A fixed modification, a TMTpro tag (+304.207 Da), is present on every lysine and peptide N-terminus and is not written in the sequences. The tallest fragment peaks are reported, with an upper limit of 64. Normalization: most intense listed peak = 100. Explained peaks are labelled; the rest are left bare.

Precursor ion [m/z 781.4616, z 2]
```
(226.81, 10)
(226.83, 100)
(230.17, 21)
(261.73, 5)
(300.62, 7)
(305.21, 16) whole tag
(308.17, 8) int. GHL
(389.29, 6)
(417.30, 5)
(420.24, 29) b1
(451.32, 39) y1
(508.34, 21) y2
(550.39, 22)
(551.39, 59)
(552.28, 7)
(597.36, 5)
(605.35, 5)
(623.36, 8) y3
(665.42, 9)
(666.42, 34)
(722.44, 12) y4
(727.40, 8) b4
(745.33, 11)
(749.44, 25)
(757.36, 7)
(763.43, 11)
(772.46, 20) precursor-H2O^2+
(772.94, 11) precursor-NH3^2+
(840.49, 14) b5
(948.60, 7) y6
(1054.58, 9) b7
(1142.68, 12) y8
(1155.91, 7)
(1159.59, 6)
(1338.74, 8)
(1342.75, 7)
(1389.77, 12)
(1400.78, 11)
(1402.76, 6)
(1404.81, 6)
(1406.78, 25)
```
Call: DGHLIVN[Deamidated]GK
Match confidence: almost certain
Also possible: none
Elemental formula: C57[13C]14H118N14[15N]4O20
Calculated mass: 1560.9121 Da
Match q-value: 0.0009
Precursor neutral mass: 1560.909 Da

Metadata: The protease here was trypsin. Instrument: Orbitrap Fusion Lumos.